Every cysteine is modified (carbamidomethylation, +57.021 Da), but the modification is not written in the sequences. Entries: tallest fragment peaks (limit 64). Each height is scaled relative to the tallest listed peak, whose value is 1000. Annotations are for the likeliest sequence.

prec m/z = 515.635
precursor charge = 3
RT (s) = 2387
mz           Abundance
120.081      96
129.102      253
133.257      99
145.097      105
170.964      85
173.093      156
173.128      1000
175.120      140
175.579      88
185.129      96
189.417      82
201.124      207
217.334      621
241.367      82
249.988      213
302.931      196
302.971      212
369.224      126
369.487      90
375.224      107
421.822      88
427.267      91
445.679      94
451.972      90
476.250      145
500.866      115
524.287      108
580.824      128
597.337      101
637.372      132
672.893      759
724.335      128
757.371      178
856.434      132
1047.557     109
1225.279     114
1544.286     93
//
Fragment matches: 375.224 = y3+ +VEK; 1047.557 = y9+; 524.287 = y9++; 580.824 = y10++ +L; 637.372 = y11++ +L; 672.893 = y12++ +A; 201.124 = b2+ +TV; 129.102 = y1-H2O+; 173.128 = a2+
Rank 1: TVALLTEKKADVEK
Confidence: 0.90
Intensity explained: 42%; Cleavages seen: 5 of 13; Protein match: Mitochondrial inner membrane m-AAA protease component AFG3L2 (AFG3L2, Q9Y4W6); Residues: 712-725; Protein's organism: Homo sapiens

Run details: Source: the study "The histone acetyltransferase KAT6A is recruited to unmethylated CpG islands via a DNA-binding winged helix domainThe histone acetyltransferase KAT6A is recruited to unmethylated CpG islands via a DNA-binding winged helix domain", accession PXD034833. Taxon: Homo sapiens. The peptides result from digestion with trypsin. Instrument: Q Exactive HF, HCD.